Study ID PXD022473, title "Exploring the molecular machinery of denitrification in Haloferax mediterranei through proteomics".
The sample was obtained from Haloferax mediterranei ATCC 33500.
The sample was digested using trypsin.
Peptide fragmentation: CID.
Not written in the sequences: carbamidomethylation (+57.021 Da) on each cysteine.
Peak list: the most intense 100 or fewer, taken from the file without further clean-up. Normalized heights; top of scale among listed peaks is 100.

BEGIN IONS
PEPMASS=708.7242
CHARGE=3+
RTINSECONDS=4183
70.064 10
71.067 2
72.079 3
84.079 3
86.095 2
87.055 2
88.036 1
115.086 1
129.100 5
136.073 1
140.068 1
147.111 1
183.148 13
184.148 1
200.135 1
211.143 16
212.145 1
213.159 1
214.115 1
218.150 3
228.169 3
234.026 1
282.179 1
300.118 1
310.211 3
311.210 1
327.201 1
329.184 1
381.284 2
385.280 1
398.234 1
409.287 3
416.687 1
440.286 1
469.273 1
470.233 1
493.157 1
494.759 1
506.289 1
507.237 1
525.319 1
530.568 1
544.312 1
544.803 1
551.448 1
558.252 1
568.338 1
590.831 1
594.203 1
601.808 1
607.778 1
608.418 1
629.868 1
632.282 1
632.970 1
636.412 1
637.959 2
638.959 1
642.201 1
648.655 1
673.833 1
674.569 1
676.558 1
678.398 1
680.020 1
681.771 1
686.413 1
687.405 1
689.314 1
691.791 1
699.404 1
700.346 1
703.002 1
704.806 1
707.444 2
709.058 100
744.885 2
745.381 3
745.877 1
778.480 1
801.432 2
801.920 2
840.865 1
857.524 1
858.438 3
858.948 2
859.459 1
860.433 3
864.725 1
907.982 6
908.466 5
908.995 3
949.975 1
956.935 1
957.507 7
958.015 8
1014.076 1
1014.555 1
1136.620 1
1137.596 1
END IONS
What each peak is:
147.111 y1 +K
218.150 y2 +A
860.433 y8
494.759 y9++ +K
544.312 y10++ +V
601.808 y11++ +D
673.833 y13++ +SG
744.885 y15++ +AA
801.432 y16++ +L
858.438 y17++ +N
907.982 y18++ +V
957.507 y19++ +V
211.143 b2 +PL
310.211 b3 +V
409.287 b4 +V
636.412 b6 +NL
778.480 b8 +AA
1136.620 b12
129.100 y1-H2O
329.184 y3-H2O
745.381 y7-H2O
700.346 y14-H2O++
506.289 b5-NH3
183.148 a2
381.284 a4
213.159 int(LV)
228.169 int(VK)
300.118 int(PSD)
327.201 int(VNL)
70.064 P immonium
72.079 V immonium
84.079 K-NH3 immonium
86.095 L/I immonium
87.055 N immonium
71.067 P immonium iso1
212.145 b2 iso1
958.015 y19++ iso1
Best hit: PLVVNLAASGDVKPSDITEAK
Confidence: 99%
PTMs: none | Formula: C93H158N24O32 | Calculated mass: 2123.1474 Da | Intensity explained: 41% | Bonds covered: 12 of 20 | Organism: Haloferax mediterranei | Precursor neutral mass: 2123.151 Da | Stretches of unproven order: P1-L2, S9-G10, P14-E19